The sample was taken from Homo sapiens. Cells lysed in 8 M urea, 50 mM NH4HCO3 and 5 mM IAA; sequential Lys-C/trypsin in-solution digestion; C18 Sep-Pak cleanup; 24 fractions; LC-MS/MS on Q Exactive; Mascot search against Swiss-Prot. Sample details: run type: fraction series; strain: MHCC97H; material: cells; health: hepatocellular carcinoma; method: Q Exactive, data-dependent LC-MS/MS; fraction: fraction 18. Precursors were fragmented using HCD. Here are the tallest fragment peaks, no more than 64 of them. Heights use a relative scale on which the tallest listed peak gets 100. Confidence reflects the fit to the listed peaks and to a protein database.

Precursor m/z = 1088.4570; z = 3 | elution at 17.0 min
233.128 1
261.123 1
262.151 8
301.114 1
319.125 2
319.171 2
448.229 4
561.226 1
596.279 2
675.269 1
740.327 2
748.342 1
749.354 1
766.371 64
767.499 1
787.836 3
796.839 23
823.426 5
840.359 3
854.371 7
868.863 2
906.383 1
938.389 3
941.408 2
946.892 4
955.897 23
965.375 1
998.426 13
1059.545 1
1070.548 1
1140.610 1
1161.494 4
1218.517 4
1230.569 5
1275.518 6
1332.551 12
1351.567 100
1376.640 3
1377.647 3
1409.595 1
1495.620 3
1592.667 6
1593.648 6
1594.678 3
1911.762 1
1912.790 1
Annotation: 262.15 [y2 +SR], 319.17 [y3 +G], 596.28 [y6 +GGY], 740.33 [y8 +GS], 854.37 [y10 +GG], 941.41 [y11 +S], 998.43 [y12 +G], 1161.49 [y13 +Y], 1218.52 [y14 +G], 1275.52 [y15 +G], 1332.55 [y16 +G], 1495.62 [y17 +Y], 1592.67 [y18 +P], 796.84 [y18++], 840.36 [y19++ +S], 868.86 [y20++ +G], 955.90 [y22++ +SS], 261.12 [y5-H2O++], 787.84 [y18-H2O++], 946.89 [y22-H2O++], 319.13 [SSGS internal]
Ranked matches:
* [Carbamyl]-N[Deamidated]YGPMKGGSFGGRSSGSPYGGGYGSGGGSGGYGSR (0.65)
* [Carbamyl]-NYGPMKGGSFGGRSSGSPYGGGYGSGGGSGGYGSR isolated at M+1 (0.20)
* [Carbamyl]-NYGPMKGGSFGGR[Deamidated]SSGSPYGGGYGSGGGSGGYGSR (0.05)
Protein: Heterogeneous nuclear ribonucleoprotein A3 (HNRNPA3, P51991)
Location: 342-376
Organism: Homo sapiens
Observed mass: 3262.349 Da